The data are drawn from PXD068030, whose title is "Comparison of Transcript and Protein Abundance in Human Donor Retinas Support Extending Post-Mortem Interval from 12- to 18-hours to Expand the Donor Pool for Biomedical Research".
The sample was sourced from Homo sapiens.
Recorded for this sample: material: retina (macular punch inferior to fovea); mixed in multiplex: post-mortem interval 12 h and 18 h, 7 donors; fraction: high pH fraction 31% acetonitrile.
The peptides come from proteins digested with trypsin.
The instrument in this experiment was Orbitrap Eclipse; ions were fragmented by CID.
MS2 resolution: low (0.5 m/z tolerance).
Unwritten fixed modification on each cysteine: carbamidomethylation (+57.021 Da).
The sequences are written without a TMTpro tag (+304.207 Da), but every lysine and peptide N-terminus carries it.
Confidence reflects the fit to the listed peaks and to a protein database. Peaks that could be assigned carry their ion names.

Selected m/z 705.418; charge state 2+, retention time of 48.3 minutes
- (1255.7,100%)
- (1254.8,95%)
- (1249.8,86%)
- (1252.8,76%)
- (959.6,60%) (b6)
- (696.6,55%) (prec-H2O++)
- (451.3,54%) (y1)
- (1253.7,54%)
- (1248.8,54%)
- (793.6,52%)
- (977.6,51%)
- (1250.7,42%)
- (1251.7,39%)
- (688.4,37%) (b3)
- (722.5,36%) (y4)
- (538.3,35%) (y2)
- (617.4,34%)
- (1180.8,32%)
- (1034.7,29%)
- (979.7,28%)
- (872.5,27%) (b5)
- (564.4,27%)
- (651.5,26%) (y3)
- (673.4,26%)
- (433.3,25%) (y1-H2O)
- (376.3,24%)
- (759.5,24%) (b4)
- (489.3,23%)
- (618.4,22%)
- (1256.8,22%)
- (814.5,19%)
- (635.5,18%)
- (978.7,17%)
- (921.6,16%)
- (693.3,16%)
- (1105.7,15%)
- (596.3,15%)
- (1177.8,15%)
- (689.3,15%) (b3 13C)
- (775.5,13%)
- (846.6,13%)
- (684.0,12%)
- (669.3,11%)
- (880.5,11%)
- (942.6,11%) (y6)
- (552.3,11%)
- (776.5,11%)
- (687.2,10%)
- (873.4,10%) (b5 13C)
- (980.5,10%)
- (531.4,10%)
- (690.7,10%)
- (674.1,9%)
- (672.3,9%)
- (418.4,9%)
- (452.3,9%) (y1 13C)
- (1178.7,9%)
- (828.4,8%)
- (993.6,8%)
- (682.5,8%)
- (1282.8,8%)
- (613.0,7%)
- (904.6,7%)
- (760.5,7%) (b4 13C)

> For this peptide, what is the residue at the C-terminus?
That is lysine (K).

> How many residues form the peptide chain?
The peptide has 7 residues.

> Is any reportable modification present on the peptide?
None.

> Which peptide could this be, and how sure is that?
  YYGAISK - 0.90

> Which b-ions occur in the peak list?
b3, b4, b5 and b6.

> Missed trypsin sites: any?
Missed sites: 0.

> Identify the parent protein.
Nipped-B-like protein (NIPBL, Q6KC79), residues 2113 to 2119.

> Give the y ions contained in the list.
y1, y2, y3, y4 and y6.